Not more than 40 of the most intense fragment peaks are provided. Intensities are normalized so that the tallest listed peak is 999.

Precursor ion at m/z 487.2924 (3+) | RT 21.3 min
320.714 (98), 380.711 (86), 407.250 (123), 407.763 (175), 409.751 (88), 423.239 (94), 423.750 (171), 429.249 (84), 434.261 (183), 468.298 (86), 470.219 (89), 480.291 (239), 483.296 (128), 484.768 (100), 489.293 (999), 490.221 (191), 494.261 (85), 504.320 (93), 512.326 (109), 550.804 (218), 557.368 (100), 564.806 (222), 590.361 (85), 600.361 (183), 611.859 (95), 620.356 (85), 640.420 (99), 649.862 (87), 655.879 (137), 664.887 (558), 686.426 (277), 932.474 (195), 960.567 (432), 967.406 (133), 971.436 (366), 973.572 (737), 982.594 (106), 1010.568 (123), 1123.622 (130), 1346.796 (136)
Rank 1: IERIKVSKASSEL 0.90
Modifications: none | Elemental formula: C63H114N18O21 | Calculated monoisotopic mass: 1458.8406 Da | Bond coverage: 5 of 12 | Species: Camelus dromedarius | Order taken from the database: E2-I4, V6-S11
Peak labels:
320.714 (98) "b5++", 380.711 (86) "?", 407.250 (123) "?", 407.763 (175) "?", 409.751 (88) "?", 423.239 (94) "?", 423.750 (171) "?", 429.249 (84) "?", 434.261 (183) "?", 468.298 (86) "?", 470.219 (89) "?", 480.291 (239) "?", 483.296 (128) "?", 484.768 (100) "?", 489.293 (999) "?", 490.221 (191) "?", 494.261 (85) "?", 504.320 (93) "b9-H2O++", 512.326 (109) "b4", 550.804 (218) "?", 557.368 (100) "?", 564.806 (222) "?", 590.361 (85) "?", 600.361 (183) "b11++", 611.859 (95) "?", 620.356 (85) "?", 640.420 (99) "b5", 649.862 (87) "?", 655.879 (137) "b12-H2O++", 664.887 (558) "b12++", 686.426 (277) "?", 932.474 (195) "?", 960.567 (432) "?", 967.406 (133) "?", 971.436 (366) "?", 973.572 (737) "?", 982.594 (106) "?", 1010.568 (123) "?", 1123.622 (130) "?", 1346.796 (136) "y12"

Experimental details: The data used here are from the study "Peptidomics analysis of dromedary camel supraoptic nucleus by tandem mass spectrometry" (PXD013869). This one is from Camelus dromedarius. Recorded for this sample: run type: fraction series; material: supraoptic nucleus; setting: summer; extract: aqueous 2,5-dihydroxybenzoic acid extract, C18 HPLC fraction. Take into account that no protease digestion was applied to these peptides. The instrument in this experiment was impact HD.